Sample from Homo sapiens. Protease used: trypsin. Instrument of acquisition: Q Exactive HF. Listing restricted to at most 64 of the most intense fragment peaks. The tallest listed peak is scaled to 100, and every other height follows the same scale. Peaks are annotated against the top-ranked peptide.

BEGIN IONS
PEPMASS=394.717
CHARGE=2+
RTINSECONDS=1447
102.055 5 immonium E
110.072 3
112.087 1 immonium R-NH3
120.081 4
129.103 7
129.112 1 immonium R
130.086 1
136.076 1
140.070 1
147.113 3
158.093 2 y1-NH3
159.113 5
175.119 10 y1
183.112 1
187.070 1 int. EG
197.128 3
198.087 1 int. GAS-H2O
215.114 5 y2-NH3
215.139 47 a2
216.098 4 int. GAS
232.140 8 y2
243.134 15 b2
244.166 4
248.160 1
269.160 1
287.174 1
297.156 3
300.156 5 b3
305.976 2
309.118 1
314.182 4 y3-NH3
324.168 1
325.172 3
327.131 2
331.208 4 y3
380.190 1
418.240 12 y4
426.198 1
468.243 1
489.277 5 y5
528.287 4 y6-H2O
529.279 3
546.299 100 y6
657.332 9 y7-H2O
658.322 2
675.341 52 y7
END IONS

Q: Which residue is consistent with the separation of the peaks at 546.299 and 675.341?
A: Delta = 129.042; match: glutamate (E) (residue mass 129.043).

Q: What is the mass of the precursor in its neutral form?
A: Neutral mass: 787.419 Da; formula: (m/z − 1.00728) × 2.

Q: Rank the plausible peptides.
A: IEGASVGR (0.99)